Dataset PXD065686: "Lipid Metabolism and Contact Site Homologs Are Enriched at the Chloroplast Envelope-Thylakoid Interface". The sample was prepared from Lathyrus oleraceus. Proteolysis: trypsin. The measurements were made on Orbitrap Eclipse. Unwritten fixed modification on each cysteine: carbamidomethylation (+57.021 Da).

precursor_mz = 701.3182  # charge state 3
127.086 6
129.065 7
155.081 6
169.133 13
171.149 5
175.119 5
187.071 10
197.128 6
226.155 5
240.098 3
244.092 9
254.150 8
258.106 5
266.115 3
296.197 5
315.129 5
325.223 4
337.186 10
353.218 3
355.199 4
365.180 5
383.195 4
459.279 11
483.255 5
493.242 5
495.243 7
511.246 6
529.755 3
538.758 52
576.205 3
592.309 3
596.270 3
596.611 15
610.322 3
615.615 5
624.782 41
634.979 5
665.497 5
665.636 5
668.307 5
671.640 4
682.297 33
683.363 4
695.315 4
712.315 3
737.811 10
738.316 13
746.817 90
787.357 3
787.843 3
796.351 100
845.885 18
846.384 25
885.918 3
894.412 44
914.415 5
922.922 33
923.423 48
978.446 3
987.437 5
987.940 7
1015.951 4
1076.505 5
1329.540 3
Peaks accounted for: 175.119 [y1] | 459.279 [y3] | 495.243 [y9 2+] | 1076.505 [y10] | 538.758 [y10 2+] | 596.270 [y11 2+] | 624.782 [y12 2+] | 682.297 [y13 2+] | 746.817 [y14 2+] | 796.351 [y15 2+] | 845.885 [y16 2+] | 894.412 [y17 2+] | 922.922 [y18 2+] | 615.615 [y18 3+] | 987.437 [y19 2+] | 1015.951 [y20 2+] | 129.065 [b2] | 258.106 [b3] | 315.129 [b4] | 511.246 [b6] | 610.322 [b7] | 529.755 [y10-H2O 2+] | 737.811 [y14-H2O 2+] | 787.843 [y15-NH3 2+] | 914.415 [y18-NH3 2+] | 978.446 [y19-H2O 2+] | 240.098 [b3-H2O] | 493.242 [b6-H2O] | 592.309 [b7-H2O] | 483.255 [a6] | 695.315 [precursor-H2O 3+] | 127.086 [GP-CO internal] | 155.081 [GP internal] | 169.133 [PV-CO internal] | 187.071 [GE internal] | 197.128 [PV internal] | 244.092 [DQ internal] | 254.150 [GPV internal] | 296.197 [PVV internal] | 353.218 [GPVV internal] | 383.195 [EGPV internal] | 738.316 [y14-H2O 2+ isotope] | 846.384 [y16 2+ isotope] | 923.423 [y18 2+ isotope] | 987.940 [y19 2+ isotope]
Plausible peptides: {"AGEGPVVEDGDSPSSGSDQRR": "99%"}
Error: +0.9 ppm; Share of listed intensity explained: 88%; Bond coverage: 14 of 20; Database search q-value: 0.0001; Stretches of unproven order: P13-D18, Q19-R20